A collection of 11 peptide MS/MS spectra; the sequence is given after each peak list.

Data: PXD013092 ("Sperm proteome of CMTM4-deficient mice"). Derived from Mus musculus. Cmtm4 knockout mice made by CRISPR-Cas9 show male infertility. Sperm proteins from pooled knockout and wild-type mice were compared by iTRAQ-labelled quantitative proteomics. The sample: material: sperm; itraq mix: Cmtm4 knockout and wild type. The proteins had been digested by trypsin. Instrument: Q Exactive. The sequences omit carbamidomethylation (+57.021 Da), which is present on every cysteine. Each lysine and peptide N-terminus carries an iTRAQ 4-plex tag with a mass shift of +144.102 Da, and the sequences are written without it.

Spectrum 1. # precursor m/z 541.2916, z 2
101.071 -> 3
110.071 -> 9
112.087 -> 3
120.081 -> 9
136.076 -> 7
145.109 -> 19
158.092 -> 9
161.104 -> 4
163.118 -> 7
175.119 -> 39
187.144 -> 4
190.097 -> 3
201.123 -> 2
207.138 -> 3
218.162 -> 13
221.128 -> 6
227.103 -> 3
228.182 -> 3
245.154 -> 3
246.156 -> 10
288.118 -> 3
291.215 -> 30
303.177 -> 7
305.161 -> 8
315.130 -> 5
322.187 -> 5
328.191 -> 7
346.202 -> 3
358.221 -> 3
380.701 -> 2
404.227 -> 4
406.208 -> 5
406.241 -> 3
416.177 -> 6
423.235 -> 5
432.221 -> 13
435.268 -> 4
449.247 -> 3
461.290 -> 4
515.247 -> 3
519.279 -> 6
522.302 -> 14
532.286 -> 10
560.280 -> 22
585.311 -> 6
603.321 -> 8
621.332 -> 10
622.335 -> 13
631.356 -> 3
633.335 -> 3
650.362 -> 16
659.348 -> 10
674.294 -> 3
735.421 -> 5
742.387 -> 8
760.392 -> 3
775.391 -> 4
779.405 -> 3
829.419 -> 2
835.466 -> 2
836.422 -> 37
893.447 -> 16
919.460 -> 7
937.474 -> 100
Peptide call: TGEQVTFR (very strong, 99%)
Share of listed intensity explained: 49%
Labelled peaks: 175.119 = y1+; 322.187 = y2+; 423.235 = y3+; 522.302 = y4+; 650.362 = y5+; 779.405 = y6+; 836.422 = y7+; 246.156 = b1+; 303.177 = b2+; 432.221 = b3+; 560.280 = b4+; 659.348 = b5+; 760.392 = b6+; 158.092 = y1-NH3+; 305.161 = y2-NH3+; 406.208 = y3-NH3+; 633.335 = y5-NH3+; 742.387 = b6-H2O+; 218.162 = a1+; 404.227 = a3+; 631.356 = a5+; 532.286 = precursor-H2O++; 201.123 = internal-VT; 315.130 = internal-GEQ; 101.071 = imm. Q; 112.087 = imm. R-NH3; 120.081 = imm. F; 145.109 = intact tag

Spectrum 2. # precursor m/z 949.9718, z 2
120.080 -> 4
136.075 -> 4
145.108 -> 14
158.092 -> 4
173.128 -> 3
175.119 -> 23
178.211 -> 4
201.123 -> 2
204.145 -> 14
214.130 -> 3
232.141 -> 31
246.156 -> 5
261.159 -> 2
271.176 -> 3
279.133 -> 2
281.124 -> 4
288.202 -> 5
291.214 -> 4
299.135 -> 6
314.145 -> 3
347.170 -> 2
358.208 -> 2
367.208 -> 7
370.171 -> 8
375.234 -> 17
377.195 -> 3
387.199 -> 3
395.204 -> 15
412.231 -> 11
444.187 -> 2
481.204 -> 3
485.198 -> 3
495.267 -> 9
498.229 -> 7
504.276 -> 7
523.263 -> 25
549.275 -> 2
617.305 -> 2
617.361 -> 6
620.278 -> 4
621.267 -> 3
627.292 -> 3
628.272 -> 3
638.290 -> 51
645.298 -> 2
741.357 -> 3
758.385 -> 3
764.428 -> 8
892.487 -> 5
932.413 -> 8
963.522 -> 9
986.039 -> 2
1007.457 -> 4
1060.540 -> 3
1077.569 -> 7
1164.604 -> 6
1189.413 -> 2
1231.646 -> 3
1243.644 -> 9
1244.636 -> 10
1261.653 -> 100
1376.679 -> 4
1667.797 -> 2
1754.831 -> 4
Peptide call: SYQDPSNAQFLESIR (very strong, 99%)
Share of listed intensity explained: 86%
Labelled peaks: 175.119 = y1+; 288.202 = y2+; 375.234 = y3+; 504.276 = y4+; 617.361 = y5+; 764.428 = y6+; 892.487 = y7+; 963.522 = y8+; 1077.569 = y9+; 1164.604 = y10+; 1261.653 = y11+; 1376.679 = y12+; 1667.797 = y14+; 232.141 = b1+; 395.204 = b2+; 523.263 = b3+; 638.290 = b4+; 1007.457 = b8+; 158.092 = y1-NH3+; 271.176 = y2-NH3+; 358.208 = y3-NH3+; 1060.540 = y9-NH3+; 1243.644 = y11-H2O+; 1244.636 = y11-NH3+; 377.195 = b2-H2O+; 620.278 = b4-H2O+; 621.267 = b4-NH3+; 204.145 = a1+; 367.208 = a2+; 495.267 = a3+; 173.128 = internal-SI-CO; 201.123 = internal-SI; 261.159 = internal-FL; 281.124 = internal-PSN-H2O; 299.135 = internal-PSN; 314.145 = internal-NAQ; 347.170 = internal-AQF; 370.171 = internal-PSNA; 498.229 = internal-PSNAQ; 645.298 = internal-PSNAQF; 120.080 = imm. F; 136.075 = imm. Y; 145.108 = intact tag

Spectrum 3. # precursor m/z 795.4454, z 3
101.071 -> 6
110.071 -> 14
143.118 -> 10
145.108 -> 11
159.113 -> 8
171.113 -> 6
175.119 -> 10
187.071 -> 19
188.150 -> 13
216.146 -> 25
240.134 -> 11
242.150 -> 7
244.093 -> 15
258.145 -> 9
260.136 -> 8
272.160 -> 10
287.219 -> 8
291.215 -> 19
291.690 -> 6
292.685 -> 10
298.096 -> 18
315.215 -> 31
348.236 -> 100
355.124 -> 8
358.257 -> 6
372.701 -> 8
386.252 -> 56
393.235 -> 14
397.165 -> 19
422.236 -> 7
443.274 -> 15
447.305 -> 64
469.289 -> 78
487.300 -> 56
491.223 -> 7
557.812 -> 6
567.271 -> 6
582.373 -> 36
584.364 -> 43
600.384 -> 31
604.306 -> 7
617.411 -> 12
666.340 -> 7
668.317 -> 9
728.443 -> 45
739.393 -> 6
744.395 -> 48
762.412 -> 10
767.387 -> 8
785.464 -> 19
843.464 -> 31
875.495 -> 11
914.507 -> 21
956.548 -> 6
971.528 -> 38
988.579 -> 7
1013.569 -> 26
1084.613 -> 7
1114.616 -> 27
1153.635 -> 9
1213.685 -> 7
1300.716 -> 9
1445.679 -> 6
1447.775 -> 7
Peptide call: AVATLQGEGLSVTGIVCHVGK (very strong, 99%)
Share of listed intensity explained: 86%
Labelled peaks: 291.215 = y1+; 348.236 = y2+; 447.305 = y3+; 584.364 = y4+; 292.685 = y4++; 744.395 = y5+; 372.701 = y5++; 843.464 = y6+; 422.236 = y6++; 956.548 = y7+; 1013.569 = y8+; 1114.616 = y9+; 557.812 = y9++; 1213.685 = y10+; 1300.716 = y11+; 216.146 = b1+; 315.215 = b2+; 386.252 = b3+; 487.300 = b4+; 600.384 = b5+; 728.443 = b6+; 785.464 = b7+; 914.507 = b8+; 971.528 = b9+; 1084.613 = b10+; 469.289 = b4-H2O+; 582.373 = b5-H2O+; 1153.635 = b11-H2O+; 188.150 = a1+; 287.219 = a2+; 358.257 = a3+; 143.118 = internal-VA-CO; 171.113 = internal-VA; 187.071 = internal-GE; 240.134 = internal-GLS-H2O; 242.150 = internal-LQ; 244.093 = internal-GEG; 258.145 = internal-GLS; 272.160 = internal-VAT; 298.096 = internal-CH; 397.165 = internal-VCH; 101.071 = imm. Q; 110.071 = imm. H; 145.108 = intact tag

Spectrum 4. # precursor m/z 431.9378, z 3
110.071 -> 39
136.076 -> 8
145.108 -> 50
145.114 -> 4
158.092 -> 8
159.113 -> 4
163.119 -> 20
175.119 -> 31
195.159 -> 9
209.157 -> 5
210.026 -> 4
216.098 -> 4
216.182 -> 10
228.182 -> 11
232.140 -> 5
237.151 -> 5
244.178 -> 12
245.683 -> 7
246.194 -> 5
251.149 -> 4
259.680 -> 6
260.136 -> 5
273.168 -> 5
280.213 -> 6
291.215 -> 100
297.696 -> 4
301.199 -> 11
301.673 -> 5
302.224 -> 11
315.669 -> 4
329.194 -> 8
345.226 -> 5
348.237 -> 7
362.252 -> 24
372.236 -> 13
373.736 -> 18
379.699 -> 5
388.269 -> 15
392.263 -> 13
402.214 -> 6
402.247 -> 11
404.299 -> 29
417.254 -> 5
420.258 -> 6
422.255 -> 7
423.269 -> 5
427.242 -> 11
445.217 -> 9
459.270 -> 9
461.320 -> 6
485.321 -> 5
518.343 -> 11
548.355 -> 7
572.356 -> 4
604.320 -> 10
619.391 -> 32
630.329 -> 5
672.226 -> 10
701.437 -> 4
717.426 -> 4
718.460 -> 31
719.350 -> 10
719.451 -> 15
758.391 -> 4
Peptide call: KTLDSVAK (strong, 90%)
Share of listed intensity explained: 29%
Labelled peaks: 291.215 = y1+; 362.252 = y2+; 461.320 = y3+; 548.355 = y4+; 209.157 = b1++; 259.680 = b2++; 373.736 = b4++; 417.254 = b5++; 345.226 = y2-NH3+; 145.108 = intact tag

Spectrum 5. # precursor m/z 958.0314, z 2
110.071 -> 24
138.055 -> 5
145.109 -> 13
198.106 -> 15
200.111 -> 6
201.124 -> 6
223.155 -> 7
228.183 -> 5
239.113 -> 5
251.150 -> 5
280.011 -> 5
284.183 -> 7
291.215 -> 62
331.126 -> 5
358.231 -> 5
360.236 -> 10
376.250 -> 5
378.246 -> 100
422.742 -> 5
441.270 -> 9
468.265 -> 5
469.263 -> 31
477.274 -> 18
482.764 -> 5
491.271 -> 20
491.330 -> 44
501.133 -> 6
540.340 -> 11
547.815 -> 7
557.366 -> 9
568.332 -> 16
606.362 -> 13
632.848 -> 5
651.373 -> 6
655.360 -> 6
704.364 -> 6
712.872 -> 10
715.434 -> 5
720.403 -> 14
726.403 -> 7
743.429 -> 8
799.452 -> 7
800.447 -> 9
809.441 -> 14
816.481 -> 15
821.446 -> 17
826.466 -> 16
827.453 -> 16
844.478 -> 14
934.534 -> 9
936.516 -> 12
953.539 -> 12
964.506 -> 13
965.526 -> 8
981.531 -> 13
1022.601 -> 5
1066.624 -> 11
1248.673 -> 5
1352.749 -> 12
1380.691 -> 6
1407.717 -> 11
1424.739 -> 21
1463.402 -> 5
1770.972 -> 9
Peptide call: RGQVTGTHLTNDISK (very strong, 99%)
Share of listed intensity explained: 73%
Labelled peaks: 291.215 = y1+; 378.246 = y2+; 491.330 = y3+; 606.362 = y4+; 720.403 = y5+; 821.446 = y6+; 934.534 = y7+; 358.231 = b2+; 743.429 = b6+; 844.478 = b7+; 422.742 = b7++; 981.531 = b8+; 491.271 = b8++; 547.815 = b9++; 655.360 = b11++; 1424.739 = b12+; 712.872 = b12++; 360.236 = y2-H2O+; 469.263 = b3-NH3+; 568.332 = b4-NH3+; 726.403 = b6-NH3+; 826.466 = b7-H2O+; 827.453 = b7-NH3+; 964.506 = b8-NH3+; 482.764 = b8-NH3++; 1407.717 = b12-NH3+; 704.364 = b12-NH3++; 715.434 = a6+; 816.481 = a7+; 953.539 = a8+; 201.124 = internal-VT; 223.155 = internal-HL-CO; 239.113 = internal-TH; 251.150 = internal-HL; 331.126 = internal-TND; 110.071 = imm. H; 145.109 = intact tag

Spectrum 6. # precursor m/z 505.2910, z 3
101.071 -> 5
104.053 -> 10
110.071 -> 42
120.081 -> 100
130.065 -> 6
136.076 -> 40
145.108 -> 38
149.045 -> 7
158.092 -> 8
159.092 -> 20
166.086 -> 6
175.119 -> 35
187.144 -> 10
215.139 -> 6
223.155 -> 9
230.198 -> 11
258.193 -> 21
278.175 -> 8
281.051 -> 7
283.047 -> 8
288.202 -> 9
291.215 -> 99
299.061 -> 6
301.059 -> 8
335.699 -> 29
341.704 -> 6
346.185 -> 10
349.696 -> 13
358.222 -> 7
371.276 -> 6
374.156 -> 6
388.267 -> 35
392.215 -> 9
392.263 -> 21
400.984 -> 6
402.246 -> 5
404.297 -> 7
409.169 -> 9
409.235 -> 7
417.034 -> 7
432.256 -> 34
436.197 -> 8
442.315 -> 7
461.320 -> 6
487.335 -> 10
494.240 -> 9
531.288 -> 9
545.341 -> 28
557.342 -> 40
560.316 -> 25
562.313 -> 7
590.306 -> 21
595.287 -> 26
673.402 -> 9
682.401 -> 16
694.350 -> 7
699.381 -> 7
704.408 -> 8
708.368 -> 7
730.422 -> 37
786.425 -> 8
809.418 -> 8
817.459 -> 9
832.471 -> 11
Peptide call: LLADFQHIGSIR (very strong, 99%)
Share of listed intensity explained: 40%
Labelled peaks: 175.119 = y1+; 288.202 = y2+; 432.256 = y4+; 545.341 = y5+; 682.401 = y6+; 341.704 = y6++; 258.193 = b1+; 371.276 = b2+; 442.315 = b3+; 557.342 = b4+; 704.408 = b5+; 832.471 = b6+; 158.092 = y1-NH3+; 230.198 = a1+; 101.071 = imm. Q; 110.071 = imm. H; 120.081 = imm. F; 145.108 = intact tag

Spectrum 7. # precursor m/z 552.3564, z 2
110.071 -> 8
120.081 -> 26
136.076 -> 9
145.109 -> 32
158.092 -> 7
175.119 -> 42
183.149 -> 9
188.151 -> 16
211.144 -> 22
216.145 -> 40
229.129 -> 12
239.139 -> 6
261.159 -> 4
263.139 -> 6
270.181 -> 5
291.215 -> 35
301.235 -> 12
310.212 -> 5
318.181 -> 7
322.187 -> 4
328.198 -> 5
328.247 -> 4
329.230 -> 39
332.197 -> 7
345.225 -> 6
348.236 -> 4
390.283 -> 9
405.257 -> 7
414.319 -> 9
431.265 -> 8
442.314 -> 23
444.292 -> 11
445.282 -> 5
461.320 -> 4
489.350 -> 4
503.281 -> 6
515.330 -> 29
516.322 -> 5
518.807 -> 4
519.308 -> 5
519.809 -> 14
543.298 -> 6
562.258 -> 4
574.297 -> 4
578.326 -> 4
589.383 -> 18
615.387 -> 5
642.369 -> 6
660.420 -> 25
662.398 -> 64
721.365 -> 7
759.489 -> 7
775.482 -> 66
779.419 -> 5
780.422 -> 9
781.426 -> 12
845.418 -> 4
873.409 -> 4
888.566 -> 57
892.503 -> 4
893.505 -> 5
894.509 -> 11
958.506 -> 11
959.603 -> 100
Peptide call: AILFAVVAR (very strong, 99%)
Share of listed intensity explained: 61%
Labelled peaks: 175.119 = y1+; 345.225 = y3+; 444.292 = y4+; 515.330 = y5+; 662.398 = y6+; 775.482 = y7+; 888.566 = y8+; 216.145 = b1+; 329.230 = b2+; 442.314 = b3+; 589.383 = b4+; 660.420 = b5+; 759.489 = b6+; 158.092 = y1-NH3+; 229.129 = y2-NH3+; 328.198 = y3-NH3+; 188.151 = a1+; 301.235 = a2+; 414.319 = a3+; 261.159 = internal-LF; 270.181 = internal-AVV; 318.181 = internal-FAV; 332.197 = internal-LFA; 431.265 = internal-LFAV; 445.282 = internal-ILFA; 120.081 = imm. F; 145.109 = intact tag

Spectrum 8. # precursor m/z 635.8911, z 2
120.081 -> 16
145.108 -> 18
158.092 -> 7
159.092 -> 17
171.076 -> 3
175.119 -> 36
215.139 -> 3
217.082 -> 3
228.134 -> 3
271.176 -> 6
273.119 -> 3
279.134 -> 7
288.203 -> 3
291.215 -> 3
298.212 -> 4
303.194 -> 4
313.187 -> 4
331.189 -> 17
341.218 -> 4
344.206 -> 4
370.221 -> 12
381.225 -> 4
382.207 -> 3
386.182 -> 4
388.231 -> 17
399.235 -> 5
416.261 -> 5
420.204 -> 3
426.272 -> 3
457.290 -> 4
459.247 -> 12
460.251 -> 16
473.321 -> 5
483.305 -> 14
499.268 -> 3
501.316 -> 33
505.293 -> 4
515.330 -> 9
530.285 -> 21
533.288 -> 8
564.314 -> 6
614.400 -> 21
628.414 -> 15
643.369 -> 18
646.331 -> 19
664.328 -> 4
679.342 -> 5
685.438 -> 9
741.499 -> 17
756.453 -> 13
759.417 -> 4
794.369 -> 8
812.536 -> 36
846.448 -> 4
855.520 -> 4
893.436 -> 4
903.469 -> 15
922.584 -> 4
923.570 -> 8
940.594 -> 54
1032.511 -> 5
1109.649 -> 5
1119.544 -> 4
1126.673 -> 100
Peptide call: WQALLVQIR (very strong, 99%)
Share of listed intensity explained: 47%
Labelled peaks: 175.119 = y1+; 288.203 = y2+; 416.261 = y3+; 515.330 = y4+; 628.414 = y5+; 741.499 = y6+; 812.536 = y7+; 940.594 = y8+; 331.189 = b1+; 459.247 = b2+; 530.285 = b3+; 643.369 = b4+; 756.453 = b5+; 855.520 = b6+; 158.092 = y1-NH3+; 271.176 = y2-NH3+; 399.235 = y3-NH3+; 923.570 = y8-NH3+; 303.194 = a1+; 228.134 = internal-VQ; 298.212 = internal-ALL; 313.187 = internal-QAL; 341.218 = internal-LVQ; 426.272 = internal-QALL; 159.092 = imm. W; 145.108 = intact tag

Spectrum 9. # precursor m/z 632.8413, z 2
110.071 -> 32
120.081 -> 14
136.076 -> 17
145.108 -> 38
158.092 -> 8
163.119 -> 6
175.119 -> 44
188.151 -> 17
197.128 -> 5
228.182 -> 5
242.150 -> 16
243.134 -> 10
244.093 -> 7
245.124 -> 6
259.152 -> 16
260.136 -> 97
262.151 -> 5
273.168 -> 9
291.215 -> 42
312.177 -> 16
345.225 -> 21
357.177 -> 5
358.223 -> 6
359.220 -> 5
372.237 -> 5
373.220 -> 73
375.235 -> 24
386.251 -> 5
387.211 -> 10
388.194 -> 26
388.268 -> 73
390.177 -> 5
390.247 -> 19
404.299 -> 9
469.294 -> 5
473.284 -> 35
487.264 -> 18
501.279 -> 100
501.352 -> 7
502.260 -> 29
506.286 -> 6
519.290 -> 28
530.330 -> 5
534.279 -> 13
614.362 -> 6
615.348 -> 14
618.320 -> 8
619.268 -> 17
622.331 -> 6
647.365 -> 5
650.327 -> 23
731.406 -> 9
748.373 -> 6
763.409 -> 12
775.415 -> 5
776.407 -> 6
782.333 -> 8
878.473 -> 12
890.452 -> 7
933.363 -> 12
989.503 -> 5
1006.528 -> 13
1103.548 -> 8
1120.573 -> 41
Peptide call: NQFIQDISR (very strong, 99%)
Share of listed intensity explained: 22%
Labelled peaks: 175.119 = y1+; 262.151 = y2+; 375.235 = y3+; 618.320 = y5+; 731.406 = y6+; 878.473 = y7+; 1006.528 = y8+; 259.152 = b1+; 387.211 = b2+; 534.279 = b3+; 647.365 = b4+; 775.415 = b5+; 890.452 = b6+; 158.092 = y1-NH3+; 245.124 = y2-NH3+; 989.503 = y8-NH3+; 359.220 = a2+; 506.286 = a3+; 120.081 = imm. F; 145.108 = intact tag

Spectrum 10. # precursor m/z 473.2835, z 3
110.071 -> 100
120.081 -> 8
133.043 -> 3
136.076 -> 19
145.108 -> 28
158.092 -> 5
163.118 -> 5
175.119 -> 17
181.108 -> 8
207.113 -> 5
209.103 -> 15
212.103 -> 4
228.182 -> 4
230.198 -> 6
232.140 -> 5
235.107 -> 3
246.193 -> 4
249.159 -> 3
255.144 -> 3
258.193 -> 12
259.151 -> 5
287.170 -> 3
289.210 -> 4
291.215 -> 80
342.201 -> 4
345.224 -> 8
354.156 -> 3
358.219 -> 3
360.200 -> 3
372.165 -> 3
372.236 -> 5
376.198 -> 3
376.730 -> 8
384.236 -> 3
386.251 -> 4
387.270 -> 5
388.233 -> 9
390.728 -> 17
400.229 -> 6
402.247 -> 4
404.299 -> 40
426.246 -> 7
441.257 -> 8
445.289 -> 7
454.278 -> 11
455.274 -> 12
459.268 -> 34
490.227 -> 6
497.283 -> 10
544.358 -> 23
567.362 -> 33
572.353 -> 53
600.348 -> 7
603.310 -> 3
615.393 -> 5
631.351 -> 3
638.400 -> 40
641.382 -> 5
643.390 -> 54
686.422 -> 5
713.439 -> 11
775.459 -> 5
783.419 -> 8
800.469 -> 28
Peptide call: IGSGLAHAYIK (very strong, 99%)
Share of listed intensity explained: 72%
Labelled peaks: 291.215 = y1+; 404.299 = y2+; 567.362 = y3+; 638.400 = y4+; 775.459 = y5+; 388.233 = y5++; 258.193 = b1+; 402.247 = b3+; 459.268 = b4+; 572.353 = b5+; 643.390 = b6+; 390.728 = b7++; 426.246 = b8++; 387.270 = y2-NH3+; 384.236 = b3-H2O+; 441.257 = b4-H2O+; 230.198 = a1+; 544.358 = a5+; 615.393 = a6+; 181.108 = internal-AH-CO; 207.113 = internal-AY-CO; 209.103 = internal-AH; 235.107 = internal-AY; 372.165 = internal-HAY; 110.071 = imm. H; 136.076 = imm. Y; 145.108 = intact tag

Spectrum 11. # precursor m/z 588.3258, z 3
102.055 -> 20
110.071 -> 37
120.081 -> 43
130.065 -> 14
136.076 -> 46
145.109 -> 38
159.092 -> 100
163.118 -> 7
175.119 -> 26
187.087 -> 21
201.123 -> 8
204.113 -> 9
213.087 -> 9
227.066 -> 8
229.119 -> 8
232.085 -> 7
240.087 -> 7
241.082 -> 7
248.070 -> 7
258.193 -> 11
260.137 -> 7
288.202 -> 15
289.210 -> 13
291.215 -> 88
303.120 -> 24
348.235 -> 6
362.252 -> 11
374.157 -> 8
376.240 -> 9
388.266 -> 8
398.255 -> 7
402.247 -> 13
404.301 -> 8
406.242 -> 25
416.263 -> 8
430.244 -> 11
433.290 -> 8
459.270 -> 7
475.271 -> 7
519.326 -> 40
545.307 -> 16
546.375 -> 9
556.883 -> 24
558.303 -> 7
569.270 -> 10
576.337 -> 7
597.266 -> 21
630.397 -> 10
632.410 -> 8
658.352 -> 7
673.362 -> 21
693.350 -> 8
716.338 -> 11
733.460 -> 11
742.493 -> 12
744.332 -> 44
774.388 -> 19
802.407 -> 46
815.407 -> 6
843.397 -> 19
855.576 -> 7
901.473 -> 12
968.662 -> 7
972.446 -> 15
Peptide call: GLTEQEVETILDK (very strong, 99%)
Share of listed intensity explained: 31%
Labelled peaks: 291.215 = y1+; 406.242 = y2+; 519.326 = y3+; 632.410 = y4+; 733.460 = y5+; 416.263 = b3+; 545.307 = b4+; 673.362 = b5+; 802.407 = b6+; 901.473 = b7+; 398.255 = b3-H2O+; 388.266 = a3+; 102.055 = imm. E; 145.109 = intact tag